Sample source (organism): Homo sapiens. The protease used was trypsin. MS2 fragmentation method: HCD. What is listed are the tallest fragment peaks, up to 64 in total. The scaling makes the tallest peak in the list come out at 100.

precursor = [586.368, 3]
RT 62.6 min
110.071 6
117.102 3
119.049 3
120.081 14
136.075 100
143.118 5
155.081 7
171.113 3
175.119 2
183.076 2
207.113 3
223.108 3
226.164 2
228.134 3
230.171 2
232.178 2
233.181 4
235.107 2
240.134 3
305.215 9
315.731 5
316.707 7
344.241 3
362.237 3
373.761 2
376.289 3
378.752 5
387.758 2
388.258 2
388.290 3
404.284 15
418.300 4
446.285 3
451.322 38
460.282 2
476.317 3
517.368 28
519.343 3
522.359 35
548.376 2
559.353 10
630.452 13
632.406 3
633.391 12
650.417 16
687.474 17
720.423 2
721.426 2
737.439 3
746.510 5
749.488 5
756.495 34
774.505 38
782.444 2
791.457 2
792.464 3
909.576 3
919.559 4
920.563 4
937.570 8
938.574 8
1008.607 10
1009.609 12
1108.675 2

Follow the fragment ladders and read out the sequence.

For precursor m/z 586.368 and charge 3+: neutral mass 1756.082 Da.

y series, C-terminal end first, starting from the mass of water plus a proton (19.018):
y1 451.322: +432.304 = K(+304.21)
y2 522.359: +71.037 = A
y3 650.417: +128.058 = Q
y4 749.488: +99.071 = V
Delta mass, final y ion to intact peptide (MH+): 1007.60 = residues not identified by this step

b series, N-terminal residue first, counted from a proton (1.007):
b1 404.284: +403.277 = V with the terminal +304.21
b2 517.368: +113.084 = L/I
b3 630.452: +113.084 = L/I
b4 687.474: +57.022 = G
b5 774.505: +87.031 = S
b6 937.570: +163.065 = Y
b7 1008.607: +71.037 = A

The match is [TMTpro]-VLLGSYAVQAK[TMTpro] (calculated mass 1756.074 Da). Note that the steps do not separate L from I.

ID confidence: very high
Interpreted peaks: {"136.075": "immonium Y", "143.118": "int. LG-CO", "171.113": "int. LG", "207.113": "int. YA-CO", "226.164": "y1(2+)", "228.134": "int. VQ", "235.107": "int. YA", "305.215": "tag ion", "376.289": "a1", "404.284": "b1", "451.322": "y1", "517.368": "b2", "522.359": "y2", "630.452": "b3", "632.406": "y3-H2O", "633.391": "y3-NH3", "650.417": "y3", "687.474": "b4", "746.510": "a5", "749.488": "y4", "756.495": "b5-H2O", "774.505": "b5", "909.576": "a6", "919.559": "b6-H2O", "920.563": "b6-H2O M+1", "937.570": "b6", "938.574": "b6 M+1", "1008.607": "b7", "1009.609": "b7 M+1"}